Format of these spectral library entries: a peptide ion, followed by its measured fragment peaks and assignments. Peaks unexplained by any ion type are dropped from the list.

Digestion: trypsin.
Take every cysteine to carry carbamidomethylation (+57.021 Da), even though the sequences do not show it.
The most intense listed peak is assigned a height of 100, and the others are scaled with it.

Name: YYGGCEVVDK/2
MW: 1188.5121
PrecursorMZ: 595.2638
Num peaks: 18
84.0808 5 immonium K-NH3
129.1019 5 y1-H2O
130.0860 2 y1-NH3
133.0430 1 immonium C(cam)
136.0757 100 immonium Y
147.1131 5 y1
262.1394 4 y2
275.0804 2 internal GGC
290.0808 1 internal CE
299.1384 30 a2
327.1342 1 b2
361.2071 5 y3
389.1485 2 internal CEV
404.1234 3 internal GGCE
460.2756 3 y4
806.3737 2 y7
863.3913 17 y8
1026.4427 4 y9
Probability: 99%

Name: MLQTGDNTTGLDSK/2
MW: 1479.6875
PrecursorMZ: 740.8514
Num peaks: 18
104.0529 25 immonium M
129.1025 12 y1-H2O
130.0858 3 y1-NH3
147.1132 3 y1
212.1028 3 internal QT-H2O
217.1371 100 a2
230.1146 4 internal QT
234.1446 35 y2
242.1498 13 internal LQ
245.1329 20 b2
349.1727 21 y3
373.1904 18 b3
519.2780 19 y5
620.3232 16 y6
835.4129 12 y8
1007.4658 28 y10
1091.4913 5 y11-NH3
1108.5133 49 y11
Probability: 99%

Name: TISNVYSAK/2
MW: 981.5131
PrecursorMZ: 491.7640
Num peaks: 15
72.0808 2 immonium V
74.0600 7 a1
86.0964 19 immonium L/I
129.1024 3 y1-H2O
130.0863 1 y1-NH3
147.1127 3 y1
187.1440 100 a2
202.0821 7 internal SN
215.1381 10 b2
218.1497 2 y2
301.1502 6 internal SNV
305.1808 9 y3
468.2438 7 y4
681.3589 2 y6
768.3879 24 y7
Probability: 99%

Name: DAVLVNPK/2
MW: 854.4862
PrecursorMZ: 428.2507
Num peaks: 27
70.0653 9 immonium P
72.0808 100 immonium V
84.0807 7 immonium K-NH3
86.0964 22 immonium L/I
87.0555 1 immonium N
88.0393 5 a1
129.1020 9 y1-H2O
130.0862 4 y1-NH3
143.1179 7 internal AV-CO
147.1129 9 y1
159.0763 70 a2
171.1128 1 internal AV
185.1646 17 internal VL-CO
187.0712 52 b2
213.1594 13 internal VL
214.1181 4 internal VN
226.1548 6 y2-H2O
244.1654 54 y2
258.1451 4 a3
286.1398 11 b3
327.2025 4 internal LVN
341.1811 10 y3-NH3
358.2081 21 y3
426.2733 1 internal VLVN
457.2763 26 y4
570.3597 38 y5
669.4290 14 y6
Probability: 99%